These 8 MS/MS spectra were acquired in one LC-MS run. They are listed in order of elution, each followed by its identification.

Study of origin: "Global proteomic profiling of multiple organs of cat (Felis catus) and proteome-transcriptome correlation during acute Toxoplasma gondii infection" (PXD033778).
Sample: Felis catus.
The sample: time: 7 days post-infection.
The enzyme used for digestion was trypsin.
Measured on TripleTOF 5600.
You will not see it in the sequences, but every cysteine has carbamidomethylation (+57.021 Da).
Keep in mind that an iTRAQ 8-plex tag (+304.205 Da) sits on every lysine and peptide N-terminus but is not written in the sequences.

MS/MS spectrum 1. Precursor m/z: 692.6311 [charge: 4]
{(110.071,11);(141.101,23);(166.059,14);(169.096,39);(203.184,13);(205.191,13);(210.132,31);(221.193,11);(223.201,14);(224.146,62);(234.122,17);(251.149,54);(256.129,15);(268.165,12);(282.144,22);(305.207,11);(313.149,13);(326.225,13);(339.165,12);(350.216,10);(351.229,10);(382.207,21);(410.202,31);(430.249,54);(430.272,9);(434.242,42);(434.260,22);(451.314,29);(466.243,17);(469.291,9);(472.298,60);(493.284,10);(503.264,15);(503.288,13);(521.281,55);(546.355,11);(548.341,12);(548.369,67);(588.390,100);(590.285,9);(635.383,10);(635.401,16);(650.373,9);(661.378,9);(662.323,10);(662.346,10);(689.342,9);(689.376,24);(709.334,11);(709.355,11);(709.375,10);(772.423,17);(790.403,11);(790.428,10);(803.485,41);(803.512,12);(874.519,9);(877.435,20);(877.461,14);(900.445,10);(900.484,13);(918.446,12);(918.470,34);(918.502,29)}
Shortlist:
1. ESPATQPPSGAPTTPAVAPASPK | very likely, 90%
Annotated peaks:
{(110.071,11) (n/a);(141.101,23) (n/a);(166.059,14) (n/a);(169.096,39) (n/a);(203.184,13) (n/a);(205.191,13) (n/a);(210.132,31) (n/a);(221.193,11) (n/a);(223.201,14) (n/a);(224.146,62) (n/a);(234.122,17) (n/a);(251.149,54) (n/a);(256.129,15) (int SPA);(268.165,12) (int PAV);(282.144,22) (int PPS);(305.207,11) (n/a);(313.149,13) (int PSGA);(326.225,13) (n/a);(339.165,12) (int PPSG);(350.216,10) (n/a);(351.229,10) (n/a);(382.207,21) (n/a);(410.202,31) (int QPPS);(430.249,54) (n/a);(430.272,9) (n/a);(434.242,42) (n/a);(434.260,22) (b1);(451.314,29) (y1);(466.243,17) (n/a);(469.291,9) (n/a);(472.298,60) (n/a);(493.284,10) (a2);(503.264,15) (b2-H2O);(503.288,13) (n/a);(521.281,55) (b2);(546.355,11) (n/a);(548.341,12) (n/a);(548.369,67) (y2);(588.390,100) (n/a);(590.285,9) (n/a);(635.383,10) (n/a);(635.401,16) (y3);(650.373,9) (n/a);(661.378,9) (a4);(662.323,10) (n/a);(662.346,10) (n/a);(689.342,9) (n/a);(689.376,24) (b4);(709.334,11) (n/a);(709.355,11) (n/a);(709.375,10) (n/a);(772.423,17) (b5-H2O);(790.403,11) (n/a);(790.428,10) (b5);(803.485,41) (y5);(803.512,12) (n/a);(874.519,9) (y6);(877.435,20) (n/a);(877.461,14) (n/a);(900.445,10) (n/a);(900.484,13) (b6-H2O);(918.446,12) (n/a);(918.470,34) (b6);(918.502,29) (n/a)}

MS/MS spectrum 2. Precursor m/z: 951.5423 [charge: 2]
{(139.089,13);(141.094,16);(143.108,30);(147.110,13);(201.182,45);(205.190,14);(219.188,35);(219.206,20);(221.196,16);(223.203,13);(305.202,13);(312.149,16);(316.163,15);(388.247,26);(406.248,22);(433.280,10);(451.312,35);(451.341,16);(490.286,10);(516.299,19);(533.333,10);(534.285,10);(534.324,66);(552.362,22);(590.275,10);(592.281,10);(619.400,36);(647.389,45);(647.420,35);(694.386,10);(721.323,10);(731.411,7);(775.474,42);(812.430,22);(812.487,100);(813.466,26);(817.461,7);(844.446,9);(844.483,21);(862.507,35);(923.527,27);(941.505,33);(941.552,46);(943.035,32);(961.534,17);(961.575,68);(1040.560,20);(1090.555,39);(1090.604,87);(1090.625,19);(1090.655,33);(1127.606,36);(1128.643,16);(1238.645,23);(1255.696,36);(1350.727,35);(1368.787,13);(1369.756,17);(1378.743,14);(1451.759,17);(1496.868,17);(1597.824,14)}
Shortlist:
1. TQIQSVEPYTK | near certain, 99%
Annotated peaks:
{(139.089,13) (n/a);(141.094,16) (n/a);(143.108,30) (n/a);(147.110,13) (n/a);(201.182,45) (n/a);(205.190,14) (n/a);(219.188,35) (n/a);(219.206,20) (n/a);(221.196,16) (n/a);(223.203,13) (n/a);(305.202,13) (n/a);(312.149,16) (n/a);(316.163,15) (n/a);(388.247,26) (n/a);(406.248,22) (n/a);(433.280,10) (n/a);(451.312,35) (y1);(451.341,16) (n/a);(490.286,10) (n/a);(516.299,19) (b2-H2O);(533.333,10) (n/a);(534.285,10) (n/a);(534.324,66) (b2);(552.362,22) (y2);(590.275,10) (n/a);(592.281,10) (n/a);(619.400,36) (a3);(647.389,45) (n/a);(647.420,35) (b3);(694.386,10) (n/a);(721.323,10) (n/a);(731.411,7) (n/a);(775.474,42) (b4);(812.430,22) (n/a);(812.487,100) (y4);(813.466,26) (n/a);(817.461,7) (n/a);(844.446,9) (n/a);(844.483,21) (b5-H2O);(862.507,35) (b5);(923.527,27) (y5-H2O);(941.505,33) (n/a);(941.552,46) (n/a);(943.035,32) (p-NH3 2+);(961.534,17) (n/a);(961.575,68) (b6);(1040.560,20) (n/a);(1090.555,39) (n/a);(1090.604,87) (b7);(1090.625,19) (n/a);(1090.655,33) (n/a);(1127.606,36) (y7);(1128.643,16) (n/a);(1238.645,23) (y8-NH3);(1255.696,36) (y8);(1350.727,35) (b9);(1368.787,13) (y9);(1369.756,17) (n/a);(1378.743,14) (n/a);(1451.759,17) (b10);(1496.868,17) (n/a);(1597.824,14) (n/a)}

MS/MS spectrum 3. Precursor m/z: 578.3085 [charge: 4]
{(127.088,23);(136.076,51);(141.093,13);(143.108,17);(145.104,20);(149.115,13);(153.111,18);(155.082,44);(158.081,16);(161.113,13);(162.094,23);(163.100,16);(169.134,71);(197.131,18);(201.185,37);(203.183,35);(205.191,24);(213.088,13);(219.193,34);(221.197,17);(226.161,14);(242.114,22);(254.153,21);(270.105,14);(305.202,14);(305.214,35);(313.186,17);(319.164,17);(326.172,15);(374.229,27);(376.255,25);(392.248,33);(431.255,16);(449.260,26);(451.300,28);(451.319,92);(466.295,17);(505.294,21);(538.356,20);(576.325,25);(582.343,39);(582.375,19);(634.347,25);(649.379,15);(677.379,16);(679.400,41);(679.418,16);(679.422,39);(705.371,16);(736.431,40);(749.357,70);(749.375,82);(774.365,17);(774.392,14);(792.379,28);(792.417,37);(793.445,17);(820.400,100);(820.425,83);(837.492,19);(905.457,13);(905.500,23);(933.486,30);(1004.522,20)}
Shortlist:
1. SGQGDALASGPVETGPMK | near certain, 99%
Annotated peaks:
{(127.088,23) (n/a);(136.076,51) (n/a);(141.093,13) (n/a);(143.108,17) (n/a);(145.104,20) (n/a);(149.115,13) (n/a);(153.111,18) (n/a);(155.082,44) (n/a);(158.081,16) (n/a);(161.113,13) (n/a);(162.094,23) (n/a);(163.100,16) (n/a);(169.134,71) (n/a);(197.131,18) (n/a);(201.185,37) (n/a);(203.183,35) (n/a);(205.191,24) (n/a);(213.088,13) (n/a);(219.193,34) (n/a);(221.197,17) (n/a);(226.161,14) (y1 2+);(242.114,22) (int SGP);(254.153,21) (n/a);(270.105,14) (n/a);(305.202,14) (n/a);(305.214,35) (intact tag);(313.186,17) (n/a);(319.164,17) (n/a);(326.172,15) (int PVE);(374.229,27) (n/a);(376.255,25) (n/a);(392.248,33) (b1);(431.255,16) (b2-H2O);(449.260,26) (b2);(451.300,28) (n/a);(451.319,92) (y1);(466.295,17) (n/a);(505.294,21) (n/a);(538.356,20) (n/a);(576.325,25) (n/a);(582.343,39) (n/a);(582.375,19) (n/a);(634.347,25) (b4);(649.379,15) (n/a);(677.379,16) (n/a);(679.400,41) (n/a);(679.418,16) (y3);(679.422,39) (n/a);(705.371,16) (n/a);(736.431,40) (y4);(749.357,70) (n/a);(749.375,82) (b5);(774.365,17) (n/a);(774.392,14) (n/a);(792.379,28) (n/a);(792.417,37) (a6);(793.445,17) (n/a);(820.400,100) (b6);(820.425,83) (n/a);(837.492,19) (y5);(905.457,13) (n/a);(905.500,23) (a7);(933.486,30) (b7);(1004.522,20) (b8)}

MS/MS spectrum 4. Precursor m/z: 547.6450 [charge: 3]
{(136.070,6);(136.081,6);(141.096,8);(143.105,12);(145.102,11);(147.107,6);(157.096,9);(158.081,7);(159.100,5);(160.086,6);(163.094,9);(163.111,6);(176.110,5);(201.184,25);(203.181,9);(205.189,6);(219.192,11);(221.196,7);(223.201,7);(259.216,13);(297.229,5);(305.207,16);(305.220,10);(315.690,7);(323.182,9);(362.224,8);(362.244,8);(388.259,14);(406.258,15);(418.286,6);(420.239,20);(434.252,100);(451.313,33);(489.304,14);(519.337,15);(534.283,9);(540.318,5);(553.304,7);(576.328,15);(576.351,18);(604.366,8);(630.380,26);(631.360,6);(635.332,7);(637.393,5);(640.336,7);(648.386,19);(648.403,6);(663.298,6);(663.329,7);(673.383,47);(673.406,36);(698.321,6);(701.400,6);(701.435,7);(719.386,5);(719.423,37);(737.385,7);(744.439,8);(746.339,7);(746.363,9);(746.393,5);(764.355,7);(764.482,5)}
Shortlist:
1. DNETLAELK | very likely, 90%
Annotated peaks:
{(136.070,6) (n/a);(136.081,6) (n/a);(141.096,8) (n/a);(143.105,12) (n/a);(145.102,11) (n/a);(147.107,6) (n/a);(157.096,9) (n/a);(158.081,7) (n/a);(159.100,5) (n/a);(160.086,6) (n/a);(163.094,9) (n/a);(163.111,6) (n/a);(176.110,5) (n/a);(201.184,25) (n/a);(203.181,9) (n/a);(205.189,6) (n/a);(219.192,11) (n/a);(221.196,7) (n/a);(223.201,7) (n/a);(259.216,13) (n/a);(297.229,5) (n/a);(305.207,16) (n/a);(305.220,10) (n/a);(315.690,7) (n/a);(323.182,9) (n/a);(362.224,8) (n/a);(362.244,8) (n/a);(388.259,14) (n/a);(406.258,15) (n/a);(418.286,6) (n/a);(420.239,20) (b1);(434.252,100) (n/a);(451.313,33) (y1);(489.304,14) (n/a);(519.337,15) (n/a);(534.283,9) (b2);(540.318,5) (n/a);(553.304,7) (n/a);(576.328,15) (n/a);(576.351,18) (n/a);(604.366,8) (n/a);(630.380,26) (n/a);(631.360,6) (n/a);(635.332,7) (a3);(637.393,5) (n/a);(640.336,7) (n/a);(648.386,19) (n/a);(648.403,6) (n/a);(663.298,6) (n/a);(663.329,7) (b3);(673.383,47) (n/a);(673.406,36) (n/a);(698.321,6) (n/a);(701.400,6) (n/a);(701.435,7) (n/a);(719.386,5) (n/a);(719.423,37) (n/a);(737.385,7) (n/a);(744.439,8) (n/a);(746.339,7) (n/a);(746.363,9) (b4-H2O);(746.393,5) (n/a);(764.355,7) (n/a);(764.482,5) (y4)}

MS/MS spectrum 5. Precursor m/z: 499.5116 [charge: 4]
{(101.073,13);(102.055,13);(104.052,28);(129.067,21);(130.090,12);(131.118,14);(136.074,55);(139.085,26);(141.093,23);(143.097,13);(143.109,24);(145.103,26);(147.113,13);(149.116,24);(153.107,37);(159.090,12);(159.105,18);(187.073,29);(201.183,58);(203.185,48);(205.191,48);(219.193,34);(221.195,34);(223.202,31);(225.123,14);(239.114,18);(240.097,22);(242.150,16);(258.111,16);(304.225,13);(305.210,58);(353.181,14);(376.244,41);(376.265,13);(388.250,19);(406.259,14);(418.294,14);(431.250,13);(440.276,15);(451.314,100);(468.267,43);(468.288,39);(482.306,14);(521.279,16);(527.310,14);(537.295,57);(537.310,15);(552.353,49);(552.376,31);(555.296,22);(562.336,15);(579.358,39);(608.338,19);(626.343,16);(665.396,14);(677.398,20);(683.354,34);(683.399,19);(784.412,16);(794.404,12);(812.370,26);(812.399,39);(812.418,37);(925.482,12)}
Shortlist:
1. YSAGELQQMMTK | near certain, 99%
Annotated peaks:
{(101.073,13) (n/a);(102.055,13) (Imm-E);(104.052,28) (Imm-M);(129.067,21) (n/a);(130.090,12) (n/a);(131.118,14) (n/a);(136.074,55) (Imm-Y);(139.085,26) (n/a);(141.093,23) (n/a);(143.097,13) (n/a);(143.109,24) (n/a);(145.103,26) (n/a);(147.113,13) (n/a);(149.116,24) (n/a);(153.107,37) (n/a);(159.090,12) (n/a);(159.105,18) (n/a);(187.073,29) (n/a);(201.183,58) (n/a);(203.185,48) (n/a);(205.191,48) (n/a);(219.193,34) (n/a);(221.195,34) (n/a);(223.202,31) (n/a);(225.123,14) (n/a);(239.114,18) (n/a);(240.097,22) (n/a);(242.150,16) (n/a);(258.111,16) (n/a);(304.225,13) (n/a);(305.210,58) (intact tag);(353.181,14) (n/a);(376.244,41) (n/a);(376.265,13) (n/a);(388.250,19) (n/a);(406.259,14) (n/a);(418.294,14) (n/a);(431.250,13) (n/a);(440.276,15) (a1);(451.314,100) (y1);(468.267,43) (b1);(468.288,39) (n/a);(482.306,14) (n/a);(521.279,16) (n/a);(527.310,14) (a2);(537.295,57) (b2-H2O);(537.310,15) (n/a);(552.353,49) (n/a);(552.376,31) (y2);(555.296,22) (b2);(562.336,15) (n/a);(579.358,39) (n/a);(608.338,19) (b3-H2O);(626.343,16) (b3);(665.396,14) (y3-H2O);(677.398,20) (n/a);(683.354,34) (b4);(683.399,19) (y3);(784.412,16) (a5);(794.404,12) (b5-H2O);(812.370,26) (n/a);(812.399,39) (n/a);(812.418,37) (b5);(925.482,12) (b6)}

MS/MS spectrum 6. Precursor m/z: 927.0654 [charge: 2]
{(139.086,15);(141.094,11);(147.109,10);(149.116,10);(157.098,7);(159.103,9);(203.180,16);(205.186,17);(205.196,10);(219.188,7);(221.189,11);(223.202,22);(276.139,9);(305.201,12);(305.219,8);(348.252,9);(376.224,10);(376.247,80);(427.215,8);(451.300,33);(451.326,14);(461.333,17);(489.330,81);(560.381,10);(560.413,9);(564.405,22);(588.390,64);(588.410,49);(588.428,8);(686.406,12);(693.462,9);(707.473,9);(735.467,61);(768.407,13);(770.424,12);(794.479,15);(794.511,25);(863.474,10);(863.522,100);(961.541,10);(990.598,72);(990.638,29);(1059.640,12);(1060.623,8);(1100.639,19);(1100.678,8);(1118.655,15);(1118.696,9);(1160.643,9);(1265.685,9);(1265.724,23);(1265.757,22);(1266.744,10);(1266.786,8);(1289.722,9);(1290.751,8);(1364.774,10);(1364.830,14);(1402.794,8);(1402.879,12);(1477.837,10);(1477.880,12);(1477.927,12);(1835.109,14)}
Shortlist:
1. ALVFQPVTELK | near certain, 99%
Annotated peaks:
{(139.086,15) (n/a);(141.094,11) (n/a);(147.109,10) (n/a);(149.116,10) (n/a);(157.098,7) (n/a);(159.103,9) (n/a);(203.180,16) (n/a);(205.186,17) (n/a);(205.196,10) (n/a);(219.188,7) (n/a);(221.189,11) (n/a);(223.202,22) (n/a);(276.139,9) (n/a);(305.201,12) (n/a);(305.219,8) (n/a);(348.252,9) (a1);(376.224,10) (n/a);(376.247,80) (b1);(427.215,8) (int PVTE);(451.300,33) (n/a);(451.326,14) (y1);(461.333,17) (a2);(489.330,81) (b2);(560.381,10) (n/a);(560.413,9) (a3);(564.405,22) (y2);(588.390,64) (n/a);(588.410,49) (b3);(588.428,8) (n/a);(686.406,12) (n/a);(693.462,9) (n/a);(707.473,9) (a4);(735.467,61) (b4);(768.407,13) (n/a);(770.424,12) (n/a);(794.479,15) (y4);(794.511,25) (n/a);(863.474,10) (n/a);(863.522,100) (b5);(961.541,10) (n/a);(990.598,72) (y6);(990.638,29) (n/a);(1059.640,12) (b7);(1060.623,8) (n/a);(1100.639,19) (n/a);(1100.678,8) (y7-H2O);(1118.655,15) (y7);(1118.696,9) (n/a);(1160.643,9) (n/a);(1265.685,9) (n/a);(1265.724,23) (n/a);(1265.757,22) (y8);(1266.744,10) (n/a);(1266.786,8) (n/a);(1289.722,9) (b9);(1290.751,8) (n/a);(1364.774,10) (n/a);(1364.830,14) (y9);(1402.794,8) (b10);(1402.879,12) (n/a);(1477.837,10) (n/a);(1477.880,12) (y10);(1477.927,12) (n/a);(1835.109,14) (n/a)}

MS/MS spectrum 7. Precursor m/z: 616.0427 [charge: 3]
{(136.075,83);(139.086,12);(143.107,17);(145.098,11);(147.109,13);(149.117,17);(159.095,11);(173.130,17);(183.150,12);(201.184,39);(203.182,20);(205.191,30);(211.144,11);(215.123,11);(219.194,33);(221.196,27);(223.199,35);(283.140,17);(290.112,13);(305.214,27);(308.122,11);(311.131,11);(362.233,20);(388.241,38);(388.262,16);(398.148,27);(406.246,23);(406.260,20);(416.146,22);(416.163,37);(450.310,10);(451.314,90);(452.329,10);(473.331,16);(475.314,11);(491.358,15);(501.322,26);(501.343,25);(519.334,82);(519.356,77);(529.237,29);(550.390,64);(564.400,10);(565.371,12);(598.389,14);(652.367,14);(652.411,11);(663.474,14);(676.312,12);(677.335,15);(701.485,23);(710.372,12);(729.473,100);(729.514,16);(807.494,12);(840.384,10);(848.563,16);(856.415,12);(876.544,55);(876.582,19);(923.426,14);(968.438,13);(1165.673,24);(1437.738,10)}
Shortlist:
1. TLPLFYGSIVK | near certain, 99%
Annotated peaks:
{(136.075,83) (Imm-Y);(139.086,12) (n/a);(143.107,17) (n/a);(145.098,11) (n/a);(147.109,13) (n/a);(149.117,17) (n/a);(159.095,11) (n/a);(173.130,17) (n/a);(183.150,12) (n/a);(201.184,39) (n/a);(203.182,20) (n/a);(205.191,30) (n/a);(211.144,11) (n/a);(215.123,11) (n/a);(219.194,33) (n/a);(221.196,27) (n/a);(223.199,35) (n/a);(283.140,17) (n/a);(290.112,13) (int YGS-H2O);(305.214,27) (n/a);(308.122,11) (int YGS);(311.131,11) (n/a);(362.233,20) (n/a);(388.241,38) (n/a);(388.262,16) (n/a);(398.148,27) (n/a);(406.246,23) (n/a);(406.260,20) (b1);(416.146,22) (n/a);(416.163,37) (n/a);(450.310,10) (n/a);(451.314,90) (y1);(452.329,10) (n/a);(473.331,16) (n/a);(475.314,11) (n/a);(491.358,15) (a2);(501.322,26) (n/a);(501.343,25) (b2-H2O);(519.334,82) (b2);(519.356,77) (n/a);(529.237,29) (n/a);(550.390,64) (y2);(564.400,10) (n/a);(565.371,12) (n/a);(598.389,14) (b3-H2O);(652.367,14) (n/a);(652.411,11) (n/a);(663.474,14) (y3);(676.312,12) (n/a);(677.335,15) (n/a);(701.485,23) (a4);(710.372,12) (n/a);(729.473,100) (b4);(729.514,16) (n/a);(807.494,12) (n/a);(840.384,10) (n/a);(848.563,16) (n/a);(856.415,12) (n/a);(876.544,55) (b5);(876.582,19) (n/a);(923.426,14) (n/a);(968.438,13) (n/a);(1165.673,24) (b8-H2O);(1437.738,10) (n/a)}

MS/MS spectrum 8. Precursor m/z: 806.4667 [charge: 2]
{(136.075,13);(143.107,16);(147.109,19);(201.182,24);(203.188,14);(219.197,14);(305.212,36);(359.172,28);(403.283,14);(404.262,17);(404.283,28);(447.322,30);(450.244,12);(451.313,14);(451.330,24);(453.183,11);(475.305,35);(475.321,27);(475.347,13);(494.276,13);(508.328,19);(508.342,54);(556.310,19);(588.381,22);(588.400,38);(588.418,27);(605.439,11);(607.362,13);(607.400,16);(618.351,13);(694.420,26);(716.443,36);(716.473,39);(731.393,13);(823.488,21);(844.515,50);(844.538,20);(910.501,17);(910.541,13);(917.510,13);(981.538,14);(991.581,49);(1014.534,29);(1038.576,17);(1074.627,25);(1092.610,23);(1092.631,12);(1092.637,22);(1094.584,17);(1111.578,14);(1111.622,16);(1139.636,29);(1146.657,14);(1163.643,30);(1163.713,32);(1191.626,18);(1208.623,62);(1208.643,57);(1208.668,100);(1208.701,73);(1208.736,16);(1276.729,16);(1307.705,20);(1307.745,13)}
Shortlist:
1. VPPPWLIAMQR | very likely, 90%
Annotated peaks:
{(136.075,13) (n/a);(143.107,16) (n/a);(147.109,19) (n/a);(201.182,24) (n/a);(203.188,14) (n/a);(219.197,14) (n/a);(305.212,36) (intact tag);(359.172,28) (n/a);(403.283,14) (n/a);(404.262,17) (n/a);(404.283,28) (b1);(447.322,30) (n/a);(450.244,12) (n/a);(451.313,14) (n/a);(451.330,24) (n/a);(453.183,11) (n/a);(475.305,35) (n/a);(475.321,27) (n/a);(475.347,13) (n/a);(494.276,13) (n/a);(508.328,19) (n/a);(508.342,54) (n/a);(556.310,19) (y9 2+);(588.381,22) (n/a);(588.400,38) (n/a);(588.418,27) (n/a);(605.439,11) (n/a);(607.362,13) (n/a);(607.400,16) (n/a);(618.351,13) (y5);(694.420,26) (n/a);(716.443,36) (n/a);(716.473,39) (n/a);(731.393,13) (n/a);(823.488,21) (n/a);(844.515,50) (n/a);(844.538,20) (n/a);(910.501,17) (n/a);(910.541,13) (n/a);(917.510,13) (y7);(981.538,14) (n/a);(991.581,49) (n/a);(1014.534,29) (n/a);(1038.576,17) (n/a);(1074.627,25) (n/a);(1092.610,23) (n/a);(1092.631,12) (n/a);(1092.637,22) (n/a);(1094.584,17) (y9-NH3);(1111.578,14) (n/a);(1111.622,16) (y9);(1139.636,29) (n/a);(1146.657,14) (n/a);(1163.643,30) (n/a);(1163.713,32) (n/a);(1191.626,18) (y10-NH3);(1208.623,62) (n/a);(1208.643,57) (n/a);(1208.668,100) (y10);(1208.701,73) (n/a);(1208.736,16) (n/a);(1276.729,16) (n/a);(1307.705,20) (n/a);(1307.745,13) (n/a)}